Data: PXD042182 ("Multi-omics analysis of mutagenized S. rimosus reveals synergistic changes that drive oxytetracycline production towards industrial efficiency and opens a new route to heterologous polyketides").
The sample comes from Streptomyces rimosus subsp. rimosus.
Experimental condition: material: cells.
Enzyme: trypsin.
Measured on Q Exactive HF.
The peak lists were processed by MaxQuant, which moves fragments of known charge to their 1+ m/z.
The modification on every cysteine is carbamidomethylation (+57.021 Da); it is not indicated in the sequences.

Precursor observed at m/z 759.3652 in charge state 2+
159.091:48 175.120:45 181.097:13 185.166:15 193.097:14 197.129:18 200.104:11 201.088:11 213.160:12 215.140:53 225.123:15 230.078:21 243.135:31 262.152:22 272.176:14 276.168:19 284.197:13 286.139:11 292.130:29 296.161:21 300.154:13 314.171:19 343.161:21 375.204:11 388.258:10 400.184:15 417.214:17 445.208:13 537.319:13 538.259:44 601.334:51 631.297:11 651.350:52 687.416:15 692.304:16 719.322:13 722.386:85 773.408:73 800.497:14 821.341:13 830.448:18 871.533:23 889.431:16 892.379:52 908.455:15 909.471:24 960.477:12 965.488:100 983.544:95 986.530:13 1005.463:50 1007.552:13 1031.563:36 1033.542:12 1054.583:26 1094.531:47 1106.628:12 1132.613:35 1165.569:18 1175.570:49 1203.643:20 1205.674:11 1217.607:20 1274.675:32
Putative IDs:
  NDLGLLAEEWDSR (prob. 0.99)
Modifications: none; Calculated monoisotopic mass: 1516.7158 Da; Explained intensity: 24%; Protein: Trehalase (SRIMR7_32315, A0ABY3Z963); Taxon: Streptomyces rimosus; Neutral mass: 1516.716 Da
Peaks accounted for: immonium W (159.091), y1 (175.120), b2 (230.078), y2 (262.152), internal LGL (284.197), internal DLG (286.139), internal LAE-H2O (296.161), internal LAE (314.171), b3 (343.161), b4 (400.184), y5 (692.304), y6 (821.341), y7 (892.379), y8 (1005.463), y10 (1175.570)